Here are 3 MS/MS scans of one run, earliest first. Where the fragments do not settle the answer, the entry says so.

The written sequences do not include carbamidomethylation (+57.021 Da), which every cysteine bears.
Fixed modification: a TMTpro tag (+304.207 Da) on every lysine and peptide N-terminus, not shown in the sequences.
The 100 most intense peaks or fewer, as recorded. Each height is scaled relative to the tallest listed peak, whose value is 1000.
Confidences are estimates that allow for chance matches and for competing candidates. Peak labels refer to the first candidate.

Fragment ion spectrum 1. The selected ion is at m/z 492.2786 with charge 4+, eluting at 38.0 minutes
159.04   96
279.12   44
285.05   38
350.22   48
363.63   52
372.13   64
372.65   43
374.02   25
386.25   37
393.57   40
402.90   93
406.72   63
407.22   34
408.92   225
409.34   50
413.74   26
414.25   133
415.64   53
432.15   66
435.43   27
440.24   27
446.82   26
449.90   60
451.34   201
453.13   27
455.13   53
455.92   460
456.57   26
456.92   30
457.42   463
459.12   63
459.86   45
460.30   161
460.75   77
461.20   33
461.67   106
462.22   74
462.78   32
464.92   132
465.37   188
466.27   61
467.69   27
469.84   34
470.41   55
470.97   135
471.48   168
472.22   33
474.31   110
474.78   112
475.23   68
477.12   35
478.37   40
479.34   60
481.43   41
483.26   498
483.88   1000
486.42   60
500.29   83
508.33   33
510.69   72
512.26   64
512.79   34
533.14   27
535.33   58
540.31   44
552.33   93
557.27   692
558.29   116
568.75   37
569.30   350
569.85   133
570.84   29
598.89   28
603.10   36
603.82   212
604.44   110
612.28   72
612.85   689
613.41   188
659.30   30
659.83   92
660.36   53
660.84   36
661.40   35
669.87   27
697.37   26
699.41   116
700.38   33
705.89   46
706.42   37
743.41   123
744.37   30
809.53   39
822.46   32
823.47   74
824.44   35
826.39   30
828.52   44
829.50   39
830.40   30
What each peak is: none
Peptide candidates: no reliable match

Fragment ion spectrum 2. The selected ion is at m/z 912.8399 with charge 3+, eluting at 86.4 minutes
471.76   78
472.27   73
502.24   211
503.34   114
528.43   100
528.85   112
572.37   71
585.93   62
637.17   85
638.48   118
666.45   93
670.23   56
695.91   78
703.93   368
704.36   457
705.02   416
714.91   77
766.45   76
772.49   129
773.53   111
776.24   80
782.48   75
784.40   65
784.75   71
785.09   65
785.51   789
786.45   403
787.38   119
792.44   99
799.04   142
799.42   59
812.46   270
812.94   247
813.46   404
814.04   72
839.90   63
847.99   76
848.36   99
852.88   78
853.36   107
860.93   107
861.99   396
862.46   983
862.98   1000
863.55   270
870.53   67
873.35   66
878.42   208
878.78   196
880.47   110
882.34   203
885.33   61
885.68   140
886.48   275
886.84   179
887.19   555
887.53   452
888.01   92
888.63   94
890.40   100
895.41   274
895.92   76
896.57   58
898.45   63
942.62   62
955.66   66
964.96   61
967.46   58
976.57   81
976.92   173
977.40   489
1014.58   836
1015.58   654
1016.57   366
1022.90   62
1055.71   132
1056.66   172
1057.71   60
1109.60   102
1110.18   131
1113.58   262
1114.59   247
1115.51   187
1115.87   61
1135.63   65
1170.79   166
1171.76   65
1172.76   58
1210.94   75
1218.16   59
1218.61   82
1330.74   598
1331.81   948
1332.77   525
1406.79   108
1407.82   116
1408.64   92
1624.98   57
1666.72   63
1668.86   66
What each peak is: none
Peptide candidates: no reliable match

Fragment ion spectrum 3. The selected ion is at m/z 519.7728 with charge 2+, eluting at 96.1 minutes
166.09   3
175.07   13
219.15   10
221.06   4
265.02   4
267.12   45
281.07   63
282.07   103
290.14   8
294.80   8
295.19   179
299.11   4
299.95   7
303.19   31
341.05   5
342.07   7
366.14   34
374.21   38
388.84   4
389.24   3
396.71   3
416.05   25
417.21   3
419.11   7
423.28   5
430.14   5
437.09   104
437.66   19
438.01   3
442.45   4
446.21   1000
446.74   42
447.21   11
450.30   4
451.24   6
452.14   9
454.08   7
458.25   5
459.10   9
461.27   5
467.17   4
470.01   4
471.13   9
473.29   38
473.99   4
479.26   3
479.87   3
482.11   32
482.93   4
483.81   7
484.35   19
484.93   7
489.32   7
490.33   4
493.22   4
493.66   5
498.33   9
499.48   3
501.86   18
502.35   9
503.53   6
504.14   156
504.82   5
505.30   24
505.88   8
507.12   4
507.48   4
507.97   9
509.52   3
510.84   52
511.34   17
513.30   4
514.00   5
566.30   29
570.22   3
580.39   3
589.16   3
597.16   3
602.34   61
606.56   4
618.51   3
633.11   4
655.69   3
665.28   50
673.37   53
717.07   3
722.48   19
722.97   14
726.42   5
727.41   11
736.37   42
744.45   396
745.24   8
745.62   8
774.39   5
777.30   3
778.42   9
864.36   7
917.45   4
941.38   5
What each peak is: none
Peptide candidates: unknown

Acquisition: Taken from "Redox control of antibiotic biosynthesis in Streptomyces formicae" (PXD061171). Sample from Streptomyces formicae. Digestion was done with trypsin. Peptides were fragmented with CID and the spectra were recorded on Orbitrap Eclipse. Fragment tolerance: 0.5 m/z.